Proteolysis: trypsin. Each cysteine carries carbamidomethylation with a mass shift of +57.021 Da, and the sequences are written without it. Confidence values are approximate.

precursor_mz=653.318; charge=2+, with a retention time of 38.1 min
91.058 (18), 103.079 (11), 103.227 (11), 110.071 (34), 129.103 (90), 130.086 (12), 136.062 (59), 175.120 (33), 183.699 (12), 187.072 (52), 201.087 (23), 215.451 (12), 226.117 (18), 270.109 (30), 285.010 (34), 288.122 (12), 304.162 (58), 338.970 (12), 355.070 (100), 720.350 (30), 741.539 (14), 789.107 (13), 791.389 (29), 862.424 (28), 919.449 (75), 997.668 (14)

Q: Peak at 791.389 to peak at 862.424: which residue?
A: That is a gap of 71.035, so it matches alanine (A) (residue mass 71.037).

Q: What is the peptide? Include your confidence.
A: GETVGAALTSDER (99%)

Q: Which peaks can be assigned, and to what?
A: 175.120 [y1], 187.072 [b2], 270.109 [b3-H2O], 288.122 [b3], 304.162 [y2], 720.350 [y6], 791.389 [y7], 862.424 [y8], 919.449 [y9]

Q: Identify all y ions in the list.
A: y1, y2, y6, y7, y8 and y9.

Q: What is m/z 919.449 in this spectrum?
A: The ion y9 gives the peak at m/z 919.449; it corresponds to the last 9 residues (GAALTSDER), charge 1+.